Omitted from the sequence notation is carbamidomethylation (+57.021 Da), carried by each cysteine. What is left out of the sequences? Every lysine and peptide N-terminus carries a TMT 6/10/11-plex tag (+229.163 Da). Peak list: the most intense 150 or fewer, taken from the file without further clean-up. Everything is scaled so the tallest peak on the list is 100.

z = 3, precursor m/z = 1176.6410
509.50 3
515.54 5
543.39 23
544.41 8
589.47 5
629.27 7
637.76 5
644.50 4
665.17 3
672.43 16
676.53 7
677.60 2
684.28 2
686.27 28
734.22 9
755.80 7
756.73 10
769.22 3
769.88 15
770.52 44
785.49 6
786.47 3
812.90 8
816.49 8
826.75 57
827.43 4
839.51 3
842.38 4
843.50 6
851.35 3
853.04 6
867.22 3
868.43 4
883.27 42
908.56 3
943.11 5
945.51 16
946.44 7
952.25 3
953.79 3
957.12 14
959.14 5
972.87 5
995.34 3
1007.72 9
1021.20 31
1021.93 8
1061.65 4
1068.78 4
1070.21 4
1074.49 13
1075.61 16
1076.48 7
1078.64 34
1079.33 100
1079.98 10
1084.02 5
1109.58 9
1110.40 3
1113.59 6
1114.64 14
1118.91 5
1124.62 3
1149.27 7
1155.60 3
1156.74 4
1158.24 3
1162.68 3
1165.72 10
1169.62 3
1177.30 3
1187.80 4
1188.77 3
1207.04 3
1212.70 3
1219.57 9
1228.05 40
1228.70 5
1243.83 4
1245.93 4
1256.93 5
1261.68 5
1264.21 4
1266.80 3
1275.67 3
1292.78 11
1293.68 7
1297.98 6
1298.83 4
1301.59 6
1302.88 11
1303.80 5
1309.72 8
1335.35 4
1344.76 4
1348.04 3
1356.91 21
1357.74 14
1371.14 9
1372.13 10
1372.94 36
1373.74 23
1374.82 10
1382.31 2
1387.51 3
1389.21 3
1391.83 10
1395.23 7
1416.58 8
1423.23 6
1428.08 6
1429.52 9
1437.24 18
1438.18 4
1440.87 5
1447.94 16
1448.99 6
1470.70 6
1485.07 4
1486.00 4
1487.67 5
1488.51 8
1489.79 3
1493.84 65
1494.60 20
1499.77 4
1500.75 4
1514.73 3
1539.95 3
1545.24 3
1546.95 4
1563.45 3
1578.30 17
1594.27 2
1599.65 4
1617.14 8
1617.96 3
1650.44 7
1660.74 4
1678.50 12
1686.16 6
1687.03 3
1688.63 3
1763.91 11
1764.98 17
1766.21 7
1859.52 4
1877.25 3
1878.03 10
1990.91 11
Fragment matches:
y5 or b3: 543.39
b4: 672.43
b9^2: 686.27
b11^2: 769.88
b5: 785.49
b5 iso1: 786.47
y7: 816.49
b12^2: 826.75
b13^2: 883.27
y8: 945.51
y8 iso1: 946.44
b15^2: 1021.20
y9: 1074.49
b16^2: 1078.64
y19^2: 1079.98
y10-H2O: 1169.62
b19^2: 1228.05
b8: 1256.93
y11: 1301.59
b21^2: 1356.91
y23^2: 1372.13
b22^2: 1437.24
y13-NH3: 1470.70
y13: 1487.67
y15: 1763.91
b13: 1764.98
Leading candidate: LSLELGGKNPAIIFEDANLEECIPATVR
Assignment confidence: 0.99
Modified residues: only the fixed ones
Theoretical neutral mass: 3526.9111 Da
Mass error: -2.8 ppm
Share of listed intensity explained: 32%
Bond coverage: 14 of 27

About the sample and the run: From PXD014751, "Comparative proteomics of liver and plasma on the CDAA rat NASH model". The sample material stems from Rattus norvegicus. Digestion protease: trypsin. Spectra from Orbitrap Fusion Lumos, fragmentation method CID. Fragment masses are of low resolution, good to about 0.5 m/z.